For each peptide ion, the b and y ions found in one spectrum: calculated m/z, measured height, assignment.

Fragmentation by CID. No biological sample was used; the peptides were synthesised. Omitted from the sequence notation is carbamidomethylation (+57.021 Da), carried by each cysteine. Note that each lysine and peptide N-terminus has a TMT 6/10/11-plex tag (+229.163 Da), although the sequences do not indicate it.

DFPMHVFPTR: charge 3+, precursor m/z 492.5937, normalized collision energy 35
-----
	{175.119, 3} y1
	{345.197, 21} b1
	{373.219, 17} y3
	{378.711, 18} y6++
	{429.212, 100} b5++
	{444.231, 2} y7++
	{478.747, 43} b6++
	{520.288, 74} y4
	{552.281, 9} b7++
	{566.292, 26} y9++
	{589.318, 2} b3
	{619.356, 59} y5
	{651.331, 2} b9++
	{720.359, 61} b4
	{756.415, 9} y6
	{857.418, 2} b5
	{887.456, 1} y7
-----

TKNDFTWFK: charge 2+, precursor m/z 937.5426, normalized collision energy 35
-----
	{331.218, 2} b1
	{376.276, 24} y1
	{459.276, 7} b4++
	{523.344, 24} y2
	{532.811, 1} b5++
	{583.335, 3} b6++
	{676.374, 7} b7++
	{688.476, 8} b2
	{709.423, 21} y3
	{749.908, 5} b8++
	{772.437, 14} y8++
	{802.519, 12} b3
	{810.471, 16} y4
	{917.546, 100} b4
	{957.540, 80} y5
	{1064.614, 12} b5
	{1072.567, 9} y6
	{1165.662, 16} b6
	{1186.609, 11} y7
	{1351.741, 12} b7
	{1498.809, 16} b8
	{1543.867, 6} y8
-----

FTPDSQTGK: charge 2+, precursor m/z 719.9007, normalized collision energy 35
-----
	{376.276, 18} y1
	{377.239, 40} b1
	{433.297, 15} y2
	{478.286, 46} b2
	{481.261, 4} y7++
	{531.785, 6} y8++
	{534.345, 18} y3
	{575.339, 3} b3
	{662.403, 8} y4
	{690.366, 98} b4
	{749.435, 100} y5
	{777.398, 6} b5
	{864.462, 10} y6
	{905.457, 10} b6
	{961.515, 98} y7
	{1006.504, 6} b7
	{1062.563, 34} y8
	{1063.526, 18} b8
-----